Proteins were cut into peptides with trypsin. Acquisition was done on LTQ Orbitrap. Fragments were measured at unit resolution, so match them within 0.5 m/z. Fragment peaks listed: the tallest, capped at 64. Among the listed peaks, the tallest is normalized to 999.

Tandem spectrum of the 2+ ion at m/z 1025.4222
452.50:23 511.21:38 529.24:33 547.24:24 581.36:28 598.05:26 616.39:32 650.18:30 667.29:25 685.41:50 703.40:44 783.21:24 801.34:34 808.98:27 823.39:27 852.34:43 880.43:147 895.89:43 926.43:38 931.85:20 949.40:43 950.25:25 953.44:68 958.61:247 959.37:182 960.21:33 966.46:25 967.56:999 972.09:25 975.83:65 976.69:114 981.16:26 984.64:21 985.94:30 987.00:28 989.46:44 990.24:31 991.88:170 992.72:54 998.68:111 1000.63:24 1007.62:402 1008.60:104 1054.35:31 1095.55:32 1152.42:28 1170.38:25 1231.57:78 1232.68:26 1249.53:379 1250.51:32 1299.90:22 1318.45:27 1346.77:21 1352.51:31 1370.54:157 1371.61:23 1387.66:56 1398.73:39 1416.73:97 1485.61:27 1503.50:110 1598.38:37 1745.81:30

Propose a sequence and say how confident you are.
GSDSSLSS(ph)PGSQGNQEFGTK - 0.98

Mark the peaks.
1249.53: y12, 880.43: y8, 976.69: p-H3PO4++, 1503.50: y14, 1416.73: y13, 1231.57: y12-H2O, 953.44: y18++, 703.40: b8-H3PO4, 895.89: y17++, 852.34: y16++, 801.34: b8, 529.24: b6-H2O, 1250.51: y12 M+1, 1095.55: y10, 1745.81: b17, 581.36: y5, 808.98: y15++, 1485.61: y14-H2O, 823.39: y7, 1170.38: b12, 547.24: b6, 783.21: b8-H2O